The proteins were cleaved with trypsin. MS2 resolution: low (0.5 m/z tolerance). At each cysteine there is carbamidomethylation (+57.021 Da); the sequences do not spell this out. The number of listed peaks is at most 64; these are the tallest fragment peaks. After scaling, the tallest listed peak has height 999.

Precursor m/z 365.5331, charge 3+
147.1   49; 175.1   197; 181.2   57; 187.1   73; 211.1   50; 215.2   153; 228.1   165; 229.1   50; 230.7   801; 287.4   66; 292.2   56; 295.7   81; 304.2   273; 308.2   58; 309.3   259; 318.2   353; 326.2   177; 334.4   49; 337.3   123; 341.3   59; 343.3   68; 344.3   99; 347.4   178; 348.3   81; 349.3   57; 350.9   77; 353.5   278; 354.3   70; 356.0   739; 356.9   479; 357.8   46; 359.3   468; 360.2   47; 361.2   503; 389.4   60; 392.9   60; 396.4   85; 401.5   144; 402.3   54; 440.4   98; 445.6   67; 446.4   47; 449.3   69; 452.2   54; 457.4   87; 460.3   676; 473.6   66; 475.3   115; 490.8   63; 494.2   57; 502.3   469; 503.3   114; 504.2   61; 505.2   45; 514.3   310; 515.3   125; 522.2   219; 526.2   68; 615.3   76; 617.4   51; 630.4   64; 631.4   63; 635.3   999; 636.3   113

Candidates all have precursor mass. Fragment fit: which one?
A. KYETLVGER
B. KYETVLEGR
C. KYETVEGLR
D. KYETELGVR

Answer: A (KYETLVGER). Matching b and y ions: 15 for A, 10 for B, 8 for C and 9 for D.

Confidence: 99%
Assignments: y1 at 175.1, y4 2+ at 230.7, b2 at 292.2, y2 at 304.2, b5-H2O 2+ at 309.3, b5 2+ at 318.2, y3 at 361.2, b7 2+ at 396.4, y4 at 460.3, b4 at 522.2, b5 at 635.3, b5 M+1 at 636.3